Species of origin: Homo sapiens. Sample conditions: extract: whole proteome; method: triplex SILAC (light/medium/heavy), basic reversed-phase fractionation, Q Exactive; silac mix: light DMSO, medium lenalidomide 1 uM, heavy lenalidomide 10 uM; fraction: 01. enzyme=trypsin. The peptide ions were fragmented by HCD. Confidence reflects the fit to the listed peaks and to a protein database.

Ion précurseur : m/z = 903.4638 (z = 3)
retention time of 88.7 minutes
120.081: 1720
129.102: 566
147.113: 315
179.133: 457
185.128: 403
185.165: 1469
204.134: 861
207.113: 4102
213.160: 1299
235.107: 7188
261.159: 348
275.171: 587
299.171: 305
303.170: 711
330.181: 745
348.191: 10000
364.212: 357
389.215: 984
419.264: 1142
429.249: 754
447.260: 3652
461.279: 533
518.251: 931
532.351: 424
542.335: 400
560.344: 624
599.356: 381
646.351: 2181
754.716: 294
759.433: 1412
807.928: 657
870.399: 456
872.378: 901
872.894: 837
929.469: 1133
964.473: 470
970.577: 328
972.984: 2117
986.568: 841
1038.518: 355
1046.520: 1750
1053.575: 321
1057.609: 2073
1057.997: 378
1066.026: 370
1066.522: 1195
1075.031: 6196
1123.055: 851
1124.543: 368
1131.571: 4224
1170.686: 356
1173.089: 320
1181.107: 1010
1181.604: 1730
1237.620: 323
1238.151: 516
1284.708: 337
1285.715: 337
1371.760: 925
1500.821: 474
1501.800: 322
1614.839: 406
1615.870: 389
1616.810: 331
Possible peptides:
1. SFLVLGFSNENESNIANIIKENAGK [90%]
Mods: none | Molecular formula: C119H190N32O40 | Calculated monoisotopic mass: 2707.3817 Da | Share of listed intensity explained: 88% | From protein: DNA topoisomerase 2-binding protein 1 (TOPBP1, Q92547) | Position in protein: 557-581 | Species: Homo sapiens | Residues the ladder does not order: S1-F2, N9-E10, N11-E12, S13-N14, N17-I18
Fragment assignments: imm(F) at 120.081 | y1-H2O at 129.102 | y1 at 147.113 | int(IA) at 185.128 | int(LV-CO) at 185.165 | y2 at 204.134 | a2 at 207.113 | int(LV) at 213.160 | b2 at 235.107 | int(FL) at 261.159 | y3 at 275.171 | int(NIA) at 299.171 | b3-H2O at 330.181 | b3 at 348.191 | y4 at 389.215 | a4 at 419.264 | b4-H2O at 429.249 | b4 at 447.260 | y5 at 518.251 | a5 at 532.351 | b5-H2O at 542.335 | b5 at 560.344 | b6-H2O at 599.356 | y6 at 646.351 | y7 at 759.433 | y15++ at 807.928 | y17++ at 929.469 | y18-NH3++ at 964.473 | y18++ at 972.984 | y9 at 986.568 | y19++ at 1046.520 | y10 at 1057.609 | y20-H2O++ at 1066.026 | y20-NH3++ at 1066.522 | y20++ at 1075.031 | y21-NH3++ at 1123.055 | y21++ at 1131.571 | y11 at 1170.686 | y22++ at 1181.107 | y22++ 13C at 1181.604 | y13 at 1371.760 | y15 at 1614.839